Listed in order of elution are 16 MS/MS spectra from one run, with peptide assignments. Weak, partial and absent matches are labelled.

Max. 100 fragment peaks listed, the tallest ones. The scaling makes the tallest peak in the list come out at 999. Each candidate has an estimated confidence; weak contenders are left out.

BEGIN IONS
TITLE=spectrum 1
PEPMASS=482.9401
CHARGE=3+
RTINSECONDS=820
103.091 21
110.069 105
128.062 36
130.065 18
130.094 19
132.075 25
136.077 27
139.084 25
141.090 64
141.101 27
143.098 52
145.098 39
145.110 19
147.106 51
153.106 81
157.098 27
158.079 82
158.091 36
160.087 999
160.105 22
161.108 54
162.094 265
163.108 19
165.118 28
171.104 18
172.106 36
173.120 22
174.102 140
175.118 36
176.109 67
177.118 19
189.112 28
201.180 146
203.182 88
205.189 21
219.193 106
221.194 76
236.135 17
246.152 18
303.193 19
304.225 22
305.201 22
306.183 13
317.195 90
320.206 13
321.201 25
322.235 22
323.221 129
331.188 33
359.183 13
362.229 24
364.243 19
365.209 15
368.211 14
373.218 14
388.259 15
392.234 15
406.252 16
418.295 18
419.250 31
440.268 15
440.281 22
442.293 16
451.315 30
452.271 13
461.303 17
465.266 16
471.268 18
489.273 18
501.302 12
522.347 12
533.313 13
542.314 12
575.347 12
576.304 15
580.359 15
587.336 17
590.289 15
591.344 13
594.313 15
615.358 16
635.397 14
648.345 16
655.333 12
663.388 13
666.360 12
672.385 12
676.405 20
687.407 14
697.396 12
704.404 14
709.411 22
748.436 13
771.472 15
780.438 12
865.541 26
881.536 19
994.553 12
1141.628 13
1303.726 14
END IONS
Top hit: no confident match

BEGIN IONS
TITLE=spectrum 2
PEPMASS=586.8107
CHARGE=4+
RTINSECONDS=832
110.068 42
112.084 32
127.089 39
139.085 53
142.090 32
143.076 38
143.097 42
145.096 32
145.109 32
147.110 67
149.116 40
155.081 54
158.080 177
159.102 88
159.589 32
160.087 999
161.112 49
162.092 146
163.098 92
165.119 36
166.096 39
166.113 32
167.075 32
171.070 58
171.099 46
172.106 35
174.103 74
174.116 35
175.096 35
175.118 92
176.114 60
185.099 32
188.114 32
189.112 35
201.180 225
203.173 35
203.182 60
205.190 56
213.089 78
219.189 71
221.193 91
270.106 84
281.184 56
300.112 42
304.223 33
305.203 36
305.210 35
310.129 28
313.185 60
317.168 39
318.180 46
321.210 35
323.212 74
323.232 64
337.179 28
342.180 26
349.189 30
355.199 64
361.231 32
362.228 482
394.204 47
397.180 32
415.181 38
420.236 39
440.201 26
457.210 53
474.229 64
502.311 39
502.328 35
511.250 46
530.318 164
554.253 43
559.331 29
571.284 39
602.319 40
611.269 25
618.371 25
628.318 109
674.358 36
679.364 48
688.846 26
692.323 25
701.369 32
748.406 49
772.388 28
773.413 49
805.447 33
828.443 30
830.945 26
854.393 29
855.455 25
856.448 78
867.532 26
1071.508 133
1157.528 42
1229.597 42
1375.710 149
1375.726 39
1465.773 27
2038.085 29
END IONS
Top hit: no peptide assigned

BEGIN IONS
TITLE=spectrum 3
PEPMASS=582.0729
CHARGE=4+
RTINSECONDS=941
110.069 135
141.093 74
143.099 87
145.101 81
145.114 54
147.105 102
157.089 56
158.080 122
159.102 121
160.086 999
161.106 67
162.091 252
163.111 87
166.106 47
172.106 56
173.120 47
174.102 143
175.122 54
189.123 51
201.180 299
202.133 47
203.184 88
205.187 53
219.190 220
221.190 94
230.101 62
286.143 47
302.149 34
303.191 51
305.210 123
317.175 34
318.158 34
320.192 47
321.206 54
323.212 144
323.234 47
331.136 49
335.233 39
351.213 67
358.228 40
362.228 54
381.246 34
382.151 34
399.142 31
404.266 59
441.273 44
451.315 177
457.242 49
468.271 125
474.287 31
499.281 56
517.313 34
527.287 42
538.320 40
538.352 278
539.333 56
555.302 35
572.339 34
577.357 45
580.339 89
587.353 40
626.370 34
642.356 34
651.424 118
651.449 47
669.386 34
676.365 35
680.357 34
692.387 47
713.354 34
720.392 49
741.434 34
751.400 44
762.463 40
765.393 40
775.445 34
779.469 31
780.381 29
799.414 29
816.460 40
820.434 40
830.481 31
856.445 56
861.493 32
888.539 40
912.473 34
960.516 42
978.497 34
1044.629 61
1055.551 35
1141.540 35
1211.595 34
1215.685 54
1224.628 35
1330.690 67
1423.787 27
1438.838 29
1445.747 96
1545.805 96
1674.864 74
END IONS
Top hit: (itraq8)-YSGK(itraq8)DGNNTQLSK(itraq8) via the M+1 peak - highly likely
Modified residues: an iTRAQ 8-plex tag on the N-terminus, an iTRAQ 8-plex tag on K4 and an iTRAQ 8-plex tag on K13
Formula: C79[13C]21H166N27[15N]3O32
Bonds covered: 9 of 12
Order not shown by the fragments: G3-K4, G6-N7, N8-T9
Matched peaks: y2 (538.352), y1 (451.315), b1 (468.271), tag ion (305.210), y3 (651.424), b9 (1545.805), b5²⁺ (580.339), b7 (1330.690), b4 (1044.629), y4-NH3 (762.463), b2 (555.302), y4-H2O²⁺ (381.246)

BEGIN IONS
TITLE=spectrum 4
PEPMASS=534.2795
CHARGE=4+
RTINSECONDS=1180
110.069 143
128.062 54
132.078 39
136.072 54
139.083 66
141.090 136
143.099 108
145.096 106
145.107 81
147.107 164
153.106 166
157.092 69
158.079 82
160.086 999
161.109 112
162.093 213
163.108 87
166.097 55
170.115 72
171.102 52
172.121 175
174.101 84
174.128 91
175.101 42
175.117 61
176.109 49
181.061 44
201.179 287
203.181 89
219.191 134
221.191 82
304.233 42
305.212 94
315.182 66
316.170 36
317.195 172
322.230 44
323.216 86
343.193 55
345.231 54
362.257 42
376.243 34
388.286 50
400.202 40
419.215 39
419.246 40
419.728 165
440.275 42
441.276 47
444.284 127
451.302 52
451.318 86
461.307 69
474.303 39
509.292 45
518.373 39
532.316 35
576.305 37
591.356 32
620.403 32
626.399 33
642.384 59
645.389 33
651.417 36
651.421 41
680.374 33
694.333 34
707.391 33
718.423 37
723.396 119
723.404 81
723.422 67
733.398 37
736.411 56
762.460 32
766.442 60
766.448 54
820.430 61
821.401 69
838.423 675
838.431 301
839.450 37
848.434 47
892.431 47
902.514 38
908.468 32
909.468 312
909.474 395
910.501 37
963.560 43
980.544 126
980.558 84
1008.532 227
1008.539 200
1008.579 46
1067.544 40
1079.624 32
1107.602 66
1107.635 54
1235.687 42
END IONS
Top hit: unidentified

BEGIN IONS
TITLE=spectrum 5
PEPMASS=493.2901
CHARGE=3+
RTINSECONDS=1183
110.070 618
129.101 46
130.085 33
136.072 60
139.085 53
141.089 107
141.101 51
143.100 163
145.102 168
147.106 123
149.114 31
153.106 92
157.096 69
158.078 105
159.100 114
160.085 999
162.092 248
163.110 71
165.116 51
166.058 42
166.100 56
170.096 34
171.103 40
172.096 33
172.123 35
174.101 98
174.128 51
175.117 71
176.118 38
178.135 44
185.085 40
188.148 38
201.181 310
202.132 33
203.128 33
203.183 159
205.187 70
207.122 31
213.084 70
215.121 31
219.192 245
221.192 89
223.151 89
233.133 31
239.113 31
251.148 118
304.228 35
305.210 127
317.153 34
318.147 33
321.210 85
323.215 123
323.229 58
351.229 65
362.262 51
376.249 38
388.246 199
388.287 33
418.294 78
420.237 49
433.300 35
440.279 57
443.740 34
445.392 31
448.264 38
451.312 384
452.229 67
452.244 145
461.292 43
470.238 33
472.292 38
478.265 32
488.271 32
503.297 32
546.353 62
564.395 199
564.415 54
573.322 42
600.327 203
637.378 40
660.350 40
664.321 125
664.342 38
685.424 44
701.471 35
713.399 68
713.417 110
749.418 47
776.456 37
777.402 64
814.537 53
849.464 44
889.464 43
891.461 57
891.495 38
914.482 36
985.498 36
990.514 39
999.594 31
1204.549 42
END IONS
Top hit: (itraq8)-M(ox)PDLHLK(itraq8) - almost certain
Modified residues: an iTRAQ 8-plex tag on the N-terminus, oxidation on M1 and an iTRAQ 8-plex tag on K7
Formula: C52[13C]14H112N16[15N]2O17S
Bonds covered: 5 of 6
Order not shown by the fragments: P2-D3
Matched peaks: imm. H (110.070), y1 (451.312), b3-CH4SO (600.327), y2 (564.395), b1 (452.244), tag ion (305.210), b3 (664.321), y3²⁺ (351.229), b4 (777.402), y4 (814.537), y1-H2O (433.300)

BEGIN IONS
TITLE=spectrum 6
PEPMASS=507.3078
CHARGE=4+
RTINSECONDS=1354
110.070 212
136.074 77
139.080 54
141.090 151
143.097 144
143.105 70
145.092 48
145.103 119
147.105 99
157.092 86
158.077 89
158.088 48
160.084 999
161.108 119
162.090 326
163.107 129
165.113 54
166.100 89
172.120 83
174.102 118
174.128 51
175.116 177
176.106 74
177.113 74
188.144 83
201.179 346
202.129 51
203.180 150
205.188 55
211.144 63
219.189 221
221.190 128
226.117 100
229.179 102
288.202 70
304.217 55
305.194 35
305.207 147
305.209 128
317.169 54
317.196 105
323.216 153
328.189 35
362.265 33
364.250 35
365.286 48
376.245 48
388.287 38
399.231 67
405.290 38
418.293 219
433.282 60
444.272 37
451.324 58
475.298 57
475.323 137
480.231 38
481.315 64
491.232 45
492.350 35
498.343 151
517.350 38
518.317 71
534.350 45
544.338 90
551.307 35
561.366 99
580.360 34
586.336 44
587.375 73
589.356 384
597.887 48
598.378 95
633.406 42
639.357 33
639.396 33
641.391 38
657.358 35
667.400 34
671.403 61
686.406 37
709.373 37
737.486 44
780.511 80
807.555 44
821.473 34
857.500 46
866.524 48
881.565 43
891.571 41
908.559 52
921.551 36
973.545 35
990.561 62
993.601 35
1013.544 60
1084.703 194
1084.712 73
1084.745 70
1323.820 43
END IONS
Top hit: (itraq8)-LGNPQQPGK(itraq8)PLIR - more likely than not
Matched peaks: b3 (589.356), b1 (418.293), y1 (175.116), y4 (498.343), b2 (475.323), tag ion (305.209), a3 (561.366), y8-NH3²⁺ (598.378), y7 (1084.712), y2 (288.202), y4-NH3 (481.315), y7-NH3²⁺ (534.350), y9-NH3 (1323.820), b4 (686.406)

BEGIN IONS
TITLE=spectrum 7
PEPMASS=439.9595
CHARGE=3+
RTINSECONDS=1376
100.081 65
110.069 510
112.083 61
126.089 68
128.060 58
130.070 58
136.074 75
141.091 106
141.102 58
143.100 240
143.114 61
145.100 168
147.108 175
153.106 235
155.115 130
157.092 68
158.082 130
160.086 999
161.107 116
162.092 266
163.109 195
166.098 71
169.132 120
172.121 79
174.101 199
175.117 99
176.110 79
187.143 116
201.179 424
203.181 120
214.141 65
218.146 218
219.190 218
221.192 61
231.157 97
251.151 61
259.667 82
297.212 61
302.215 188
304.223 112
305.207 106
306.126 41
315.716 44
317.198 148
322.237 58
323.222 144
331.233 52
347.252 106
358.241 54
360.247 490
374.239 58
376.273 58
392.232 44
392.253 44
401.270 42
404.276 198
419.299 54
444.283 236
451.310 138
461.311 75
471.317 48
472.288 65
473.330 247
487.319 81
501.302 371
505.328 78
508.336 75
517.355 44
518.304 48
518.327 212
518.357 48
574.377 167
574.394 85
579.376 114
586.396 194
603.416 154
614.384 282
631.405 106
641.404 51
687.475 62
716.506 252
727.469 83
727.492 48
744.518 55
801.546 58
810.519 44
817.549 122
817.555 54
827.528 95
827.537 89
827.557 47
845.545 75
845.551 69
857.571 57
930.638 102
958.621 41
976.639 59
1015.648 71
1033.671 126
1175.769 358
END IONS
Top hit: unassigned

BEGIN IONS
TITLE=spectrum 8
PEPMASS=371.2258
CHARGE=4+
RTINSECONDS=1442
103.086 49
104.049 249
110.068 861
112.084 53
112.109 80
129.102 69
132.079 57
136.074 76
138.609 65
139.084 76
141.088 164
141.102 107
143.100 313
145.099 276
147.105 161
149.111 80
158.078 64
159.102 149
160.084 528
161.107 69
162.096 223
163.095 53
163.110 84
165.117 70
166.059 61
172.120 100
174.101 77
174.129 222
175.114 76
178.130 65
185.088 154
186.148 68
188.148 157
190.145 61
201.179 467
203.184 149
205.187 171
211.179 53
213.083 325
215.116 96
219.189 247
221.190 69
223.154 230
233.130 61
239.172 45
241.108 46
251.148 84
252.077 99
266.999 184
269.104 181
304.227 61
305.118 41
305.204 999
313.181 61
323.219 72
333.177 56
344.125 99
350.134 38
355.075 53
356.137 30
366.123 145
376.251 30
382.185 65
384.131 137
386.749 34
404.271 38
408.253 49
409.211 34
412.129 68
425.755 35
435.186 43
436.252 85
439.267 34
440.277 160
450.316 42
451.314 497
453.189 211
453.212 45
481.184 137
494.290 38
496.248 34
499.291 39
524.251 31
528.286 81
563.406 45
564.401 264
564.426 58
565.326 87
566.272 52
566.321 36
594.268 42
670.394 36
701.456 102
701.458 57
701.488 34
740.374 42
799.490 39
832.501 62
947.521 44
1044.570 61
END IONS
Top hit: unidentified

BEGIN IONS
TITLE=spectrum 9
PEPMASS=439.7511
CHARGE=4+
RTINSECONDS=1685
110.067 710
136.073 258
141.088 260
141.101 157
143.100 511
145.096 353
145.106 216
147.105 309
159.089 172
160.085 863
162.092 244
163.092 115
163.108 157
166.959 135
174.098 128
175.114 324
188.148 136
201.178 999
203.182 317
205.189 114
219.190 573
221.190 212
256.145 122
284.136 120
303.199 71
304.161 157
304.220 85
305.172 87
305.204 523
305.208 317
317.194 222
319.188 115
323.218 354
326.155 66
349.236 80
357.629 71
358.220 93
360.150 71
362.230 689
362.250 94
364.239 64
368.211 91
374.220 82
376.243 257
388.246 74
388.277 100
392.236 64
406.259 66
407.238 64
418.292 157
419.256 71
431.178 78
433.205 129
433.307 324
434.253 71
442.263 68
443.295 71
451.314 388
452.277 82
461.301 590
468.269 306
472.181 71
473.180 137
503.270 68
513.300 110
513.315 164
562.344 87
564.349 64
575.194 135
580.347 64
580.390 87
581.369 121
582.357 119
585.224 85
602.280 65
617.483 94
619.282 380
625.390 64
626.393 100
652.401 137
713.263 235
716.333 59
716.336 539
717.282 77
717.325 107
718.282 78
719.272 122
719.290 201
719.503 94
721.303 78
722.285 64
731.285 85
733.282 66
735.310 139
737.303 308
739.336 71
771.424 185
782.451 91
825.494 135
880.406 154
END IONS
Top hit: (itraq8)-GVFK(itraq8)PWEER - highly likely
Modified residues: an iTRAQ 8-plex tag on the N-terminus and an iTRAQ 8-plex tag on K4
Formula: C68[13C]14H126N20[15N]2O20
Bonds covered: 6 of 8
Order not shown by the fragments: F3-K4, E8-R9
Matched peaks: b1 (362.230), b2 (461.301), y5 (716.336), y4 (619.282), a2 (433.307), imm. W (159.089), y2 (304.161), y3 (433.205), b2-H2O (443.295)

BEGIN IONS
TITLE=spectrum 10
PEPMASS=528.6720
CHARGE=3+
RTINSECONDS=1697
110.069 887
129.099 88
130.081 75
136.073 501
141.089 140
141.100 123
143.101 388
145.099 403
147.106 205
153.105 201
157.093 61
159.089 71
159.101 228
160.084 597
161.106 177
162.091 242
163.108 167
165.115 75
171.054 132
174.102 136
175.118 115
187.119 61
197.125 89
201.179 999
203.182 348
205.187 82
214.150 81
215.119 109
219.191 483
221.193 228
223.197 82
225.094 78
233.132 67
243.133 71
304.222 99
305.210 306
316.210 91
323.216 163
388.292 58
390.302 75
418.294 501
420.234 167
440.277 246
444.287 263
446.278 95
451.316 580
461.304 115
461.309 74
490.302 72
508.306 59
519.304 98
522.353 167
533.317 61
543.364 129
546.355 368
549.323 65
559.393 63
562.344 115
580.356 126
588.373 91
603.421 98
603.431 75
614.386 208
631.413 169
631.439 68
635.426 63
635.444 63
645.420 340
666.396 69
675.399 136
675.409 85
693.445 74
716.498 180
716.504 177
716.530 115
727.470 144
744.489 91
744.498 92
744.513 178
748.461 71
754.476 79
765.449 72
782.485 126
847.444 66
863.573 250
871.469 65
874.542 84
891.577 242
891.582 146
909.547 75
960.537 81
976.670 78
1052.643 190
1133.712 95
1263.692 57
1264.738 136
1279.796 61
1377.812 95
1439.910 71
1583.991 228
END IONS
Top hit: (itraq8)-RVAIFIEK(itraq8) - highly likely
Modified residues: an iTRAQ 8-plex tag on the N-terminus and an iTRAQ 8-plex tag on K8
Formula: C60[13C]14H126N18[15N]2O17
Bonds covered: 6 of 7
Order not shown by the fragments: V2-A3
Matched peaks: y1 (451.316), tag ion (305.210), a5 (863.573), b5 (891.577), p (1583.991), b3-NH3 (614.386), a4 (716.504), b3 (631.413), b4-NH3 (727.470), y2 (580.356), y7²⁺ (562.344), a3 (603.421), b5²⁺ (446.278), b4 (744.498), b3²⁺ (316.210), b5-NH3 (874.542), b1 (461.309), y3 (693.445)

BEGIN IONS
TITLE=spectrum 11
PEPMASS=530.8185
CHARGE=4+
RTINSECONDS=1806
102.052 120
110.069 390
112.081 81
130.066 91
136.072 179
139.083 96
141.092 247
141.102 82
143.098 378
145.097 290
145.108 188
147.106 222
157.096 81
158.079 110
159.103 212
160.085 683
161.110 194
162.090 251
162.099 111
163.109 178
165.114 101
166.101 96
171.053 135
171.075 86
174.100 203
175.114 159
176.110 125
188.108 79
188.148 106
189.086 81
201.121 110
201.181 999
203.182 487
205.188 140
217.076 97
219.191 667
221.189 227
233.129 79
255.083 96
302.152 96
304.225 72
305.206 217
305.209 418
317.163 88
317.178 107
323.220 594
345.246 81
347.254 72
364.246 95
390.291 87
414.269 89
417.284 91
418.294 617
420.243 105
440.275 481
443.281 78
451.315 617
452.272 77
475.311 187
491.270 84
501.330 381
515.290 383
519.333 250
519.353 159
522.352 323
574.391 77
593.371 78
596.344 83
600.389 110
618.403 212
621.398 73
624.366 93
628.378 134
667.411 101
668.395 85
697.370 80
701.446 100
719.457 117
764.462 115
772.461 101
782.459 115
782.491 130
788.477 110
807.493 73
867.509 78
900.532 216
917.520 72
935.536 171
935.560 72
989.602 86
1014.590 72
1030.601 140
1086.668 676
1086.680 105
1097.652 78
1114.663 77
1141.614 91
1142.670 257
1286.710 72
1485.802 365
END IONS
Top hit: no peptide assigned

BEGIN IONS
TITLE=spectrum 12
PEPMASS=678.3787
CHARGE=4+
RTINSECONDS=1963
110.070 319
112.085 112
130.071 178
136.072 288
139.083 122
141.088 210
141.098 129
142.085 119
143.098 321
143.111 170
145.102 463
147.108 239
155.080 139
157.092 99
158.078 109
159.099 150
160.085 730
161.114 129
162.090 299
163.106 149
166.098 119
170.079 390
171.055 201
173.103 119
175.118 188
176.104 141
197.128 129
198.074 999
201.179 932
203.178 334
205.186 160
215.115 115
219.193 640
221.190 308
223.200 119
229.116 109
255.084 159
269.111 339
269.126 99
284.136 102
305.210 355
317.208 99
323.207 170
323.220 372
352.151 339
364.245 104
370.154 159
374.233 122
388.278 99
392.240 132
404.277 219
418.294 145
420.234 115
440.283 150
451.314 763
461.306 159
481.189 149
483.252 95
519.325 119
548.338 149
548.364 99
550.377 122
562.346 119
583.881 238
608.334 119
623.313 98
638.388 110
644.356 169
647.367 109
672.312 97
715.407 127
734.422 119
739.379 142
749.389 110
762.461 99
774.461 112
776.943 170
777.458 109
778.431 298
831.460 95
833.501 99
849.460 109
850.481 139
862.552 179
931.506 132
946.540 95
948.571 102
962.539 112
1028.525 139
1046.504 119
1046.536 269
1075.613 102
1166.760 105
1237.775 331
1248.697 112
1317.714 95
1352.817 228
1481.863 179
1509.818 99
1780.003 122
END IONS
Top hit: no peptide assigned

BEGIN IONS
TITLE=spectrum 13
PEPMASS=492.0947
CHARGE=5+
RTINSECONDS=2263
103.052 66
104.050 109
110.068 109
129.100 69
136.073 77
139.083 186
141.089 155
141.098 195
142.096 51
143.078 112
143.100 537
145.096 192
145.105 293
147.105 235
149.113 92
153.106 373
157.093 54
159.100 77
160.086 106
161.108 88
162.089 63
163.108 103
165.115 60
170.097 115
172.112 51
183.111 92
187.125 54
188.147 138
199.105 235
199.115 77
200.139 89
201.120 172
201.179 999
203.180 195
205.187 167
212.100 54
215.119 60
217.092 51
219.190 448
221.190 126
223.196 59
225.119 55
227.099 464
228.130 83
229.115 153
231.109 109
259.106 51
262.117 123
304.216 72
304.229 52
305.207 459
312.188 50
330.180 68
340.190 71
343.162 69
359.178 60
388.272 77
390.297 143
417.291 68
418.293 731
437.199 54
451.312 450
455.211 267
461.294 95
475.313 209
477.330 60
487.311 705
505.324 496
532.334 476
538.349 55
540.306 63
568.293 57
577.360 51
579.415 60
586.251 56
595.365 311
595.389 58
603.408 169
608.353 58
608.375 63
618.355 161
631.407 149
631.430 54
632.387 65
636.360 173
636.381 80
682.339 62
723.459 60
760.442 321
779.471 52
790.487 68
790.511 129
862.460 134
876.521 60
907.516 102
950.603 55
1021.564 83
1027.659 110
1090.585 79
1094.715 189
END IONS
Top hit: (itraq8)-LGGVEFNIDLPNK(itraq8)K(itraq8) - almost certain
Modified residues: an iTRAQ 8-plex tag on the N-terminus, an iTRAQ 8-plex tag on K13 and an iTRAQ 8-plex tag on K14
Formula: C91[13C]21H186N27[15N]3O30
Bonds covered: 9 of 13
Order not shown by the fragments: I8-L10, P11-K13
Matched peaks: b1 (418.293), b3 (532.334), y1 (451.312), b5 (760.442), b2 (475.313), y4 (1094.715), a4 (603.408), b4 (631.407), a1 (390.297), b6 (907.516), b7 (1021.564)

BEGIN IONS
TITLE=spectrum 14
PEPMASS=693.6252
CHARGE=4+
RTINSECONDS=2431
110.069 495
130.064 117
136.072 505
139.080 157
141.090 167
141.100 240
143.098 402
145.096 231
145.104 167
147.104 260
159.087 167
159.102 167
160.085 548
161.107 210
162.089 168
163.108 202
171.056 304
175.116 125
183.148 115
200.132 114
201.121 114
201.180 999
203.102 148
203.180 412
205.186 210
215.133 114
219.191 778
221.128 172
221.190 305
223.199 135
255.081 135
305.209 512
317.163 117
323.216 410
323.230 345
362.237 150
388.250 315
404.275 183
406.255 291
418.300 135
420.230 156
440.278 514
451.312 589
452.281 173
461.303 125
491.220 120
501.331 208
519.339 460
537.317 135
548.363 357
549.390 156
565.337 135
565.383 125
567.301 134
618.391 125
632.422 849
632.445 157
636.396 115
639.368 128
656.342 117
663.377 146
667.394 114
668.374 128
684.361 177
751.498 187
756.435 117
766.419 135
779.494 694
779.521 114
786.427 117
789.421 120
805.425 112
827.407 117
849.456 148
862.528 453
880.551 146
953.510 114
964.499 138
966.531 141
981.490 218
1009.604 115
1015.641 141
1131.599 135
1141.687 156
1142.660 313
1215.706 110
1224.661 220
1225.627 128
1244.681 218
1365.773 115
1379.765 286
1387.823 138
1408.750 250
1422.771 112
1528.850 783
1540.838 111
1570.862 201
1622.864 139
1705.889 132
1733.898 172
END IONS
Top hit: no confident match

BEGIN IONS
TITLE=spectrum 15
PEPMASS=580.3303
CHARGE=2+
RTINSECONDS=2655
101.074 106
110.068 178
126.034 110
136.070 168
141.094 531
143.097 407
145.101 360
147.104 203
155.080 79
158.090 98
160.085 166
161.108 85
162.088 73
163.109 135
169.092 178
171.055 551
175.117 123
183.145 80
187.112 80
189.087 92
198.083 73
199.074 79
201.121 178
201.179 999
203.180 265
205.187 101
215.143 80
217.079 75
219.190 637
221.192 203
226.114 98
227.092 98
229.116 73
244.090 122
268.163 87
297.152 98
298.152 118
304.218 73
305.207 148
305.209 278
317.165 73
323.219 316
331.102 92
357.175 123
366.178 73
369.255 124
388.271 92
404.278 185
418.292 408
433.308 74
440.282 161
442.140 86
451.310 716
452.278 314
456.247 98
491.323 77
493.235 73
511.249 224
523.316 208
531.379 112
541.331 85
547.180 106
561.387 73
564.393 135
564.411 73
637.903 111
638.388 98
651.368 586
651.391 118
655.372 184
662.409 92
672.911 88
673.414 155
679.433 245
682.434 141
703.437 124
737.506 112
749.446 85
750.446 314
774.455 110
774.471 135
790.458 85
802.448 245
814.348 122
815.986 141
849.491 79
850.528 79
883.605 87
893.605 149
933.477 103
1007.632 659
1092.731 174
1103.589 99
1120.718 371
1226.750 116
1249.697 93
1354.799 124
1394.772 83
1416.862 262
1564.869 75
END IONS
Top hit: not identified

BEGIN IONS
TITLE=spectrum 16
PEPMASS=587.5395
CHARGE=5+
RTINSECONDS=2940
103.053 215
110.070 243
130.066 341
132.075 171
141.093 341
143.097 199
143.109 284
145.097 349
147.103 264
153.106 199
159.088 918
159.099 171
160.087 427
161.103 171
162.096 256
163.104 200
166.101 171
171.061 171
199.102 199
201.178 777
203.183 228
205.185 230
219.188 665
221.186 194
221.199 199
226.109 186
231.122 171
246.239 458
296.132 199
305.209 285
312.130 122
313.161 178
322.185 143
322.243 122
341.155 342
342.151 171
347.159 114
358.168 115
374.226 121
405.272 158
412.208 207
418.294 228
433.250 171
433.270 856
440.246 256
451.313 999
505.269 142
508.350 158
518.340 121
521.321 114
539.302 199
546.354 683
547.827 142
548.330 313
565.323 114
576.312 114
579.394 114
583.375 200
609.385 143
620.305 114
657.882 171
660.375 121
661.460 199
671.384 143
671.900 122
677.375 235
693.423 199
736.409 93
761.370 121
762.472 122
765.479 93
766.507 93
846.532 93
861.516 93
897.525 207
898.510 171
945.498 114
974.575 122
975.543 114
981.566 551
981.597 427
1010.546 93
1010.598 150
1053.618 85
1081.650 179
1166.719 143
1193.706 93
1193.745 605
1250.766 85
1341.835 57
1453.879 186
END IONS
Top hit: (itraq8)-QIFFGLAPGWVVNMADK(itraq8)K(itraq8) - more likely than not
Matched peaks: y1 (451.313), b1 (433.270), b2 (546.354), b5 (897.525), b3 (693.423), b7 (1081.650), y6²⁺ (657.882), a1 (405.272), b6 (1010.598)

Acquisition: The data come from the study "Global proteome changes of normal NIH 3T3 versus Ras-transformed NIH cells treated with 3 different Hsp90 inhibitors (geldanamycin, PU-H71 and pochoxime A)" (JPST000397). The sample analysed here came from Mus musculus. Sample details: material: cultured fibroblast cells; time: 24 h treatment; medium: DMEM with 10% fetal bovine serum; mixed in run: normal NIH-3T3 and Ras-transformed NIH-3T3 cells treated with vehicle (DMSO), geldanamycin, PU-H71 or pochoxime A. The enzyme used for digestion was trypsin. The instrument was TripleTOF 5600.